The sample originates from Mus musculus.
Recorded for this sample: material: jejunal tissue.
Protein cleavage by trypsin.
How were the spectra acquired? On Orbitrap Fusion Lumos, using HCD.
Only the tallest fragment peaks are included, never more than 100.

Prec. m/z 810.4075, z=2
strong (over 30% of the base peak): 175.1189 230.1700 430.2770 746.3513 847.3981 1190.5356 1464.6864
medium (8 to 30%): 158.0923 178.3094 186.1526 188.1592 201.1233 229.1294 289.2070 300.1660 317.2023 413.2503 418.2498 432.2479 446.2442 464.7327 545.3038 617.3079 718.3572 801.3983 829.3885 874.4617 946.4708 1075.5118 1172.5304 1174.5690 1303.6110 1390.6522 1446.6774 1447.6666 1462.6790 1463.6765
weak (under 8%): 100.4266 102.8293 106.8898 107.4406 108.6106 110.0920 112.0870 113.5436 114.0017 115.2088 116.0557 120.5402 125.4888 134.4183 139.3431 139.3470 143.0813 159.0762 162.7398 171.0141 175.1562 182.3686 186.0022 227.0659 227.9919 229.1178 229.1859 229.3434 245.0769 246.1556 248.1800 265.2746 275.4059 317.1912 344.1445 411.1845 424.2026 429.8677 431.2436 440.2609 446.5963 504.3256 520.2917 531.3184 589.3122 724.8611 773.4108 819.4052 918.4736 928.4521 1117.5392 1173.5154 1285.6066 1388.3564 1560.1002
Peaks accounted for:
* 112.0870 = Imm-R-NH3
* 143.0813 = internal AA
* 158.0923 = y1-NH3
* 175.1189 = y1
* 201.1233 = internal TV
* 227.0659 = internal ED-H2O
* 229.1178 = internal VE
* 229.1294 = y2-NH3
* 230.1700 = whole tag
* 245.0769 = internal ED
* 246.1556 = y2
* 289.2070 = a1
* 300.1660 = y3-NH3
* 317.1912 = y3
* 317.2023 = b1
* 344.1445 = internal VED
* 413.2503 = y4-NH3
* 418.2498 = a2
* 430.2770 = y4
* 446.2442 = b2
* 545.3038 = y5
* 589.3122 = a4
* 617.3079 = b4
* 718.3572 = a5
* 746.3513 = b5
* 773.4108 = y7
* 801.3983 = p-H2O 2+
* 819.4052 = a6
* 829.3885 = b6-H2O
* 847.3981 = b6
* 874.4617 = y8
* 918.4736 = a7
* 928.4521 = b7-H2O
* 946.4708 = b7
* 1075.5118 = b8
* 1117.5392 = y10
* 1172.5304 = b9-H2O
* 1173.5154 = b9-NH3
* 1174.5690 = y11
* 1190.5356 = b9
* 1285.6066 = b10-H2O
* 1303.6110 = b10
Proposed sequence: (tmt)-SEGNETVEDIAAR (almost certain)
Mods: a TMT 6/10/11-plex tag on the N-terminus | Elemental formula: C63[13C]4H111N18[15N]O27 | Mass error: +0.2 ppm | Bonds covered: 12 of 12 | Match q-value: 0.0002 | Measured neutral mass: 1618.800 Da | Cleavage: one end was not made by the enzyme | Order taken from the database: none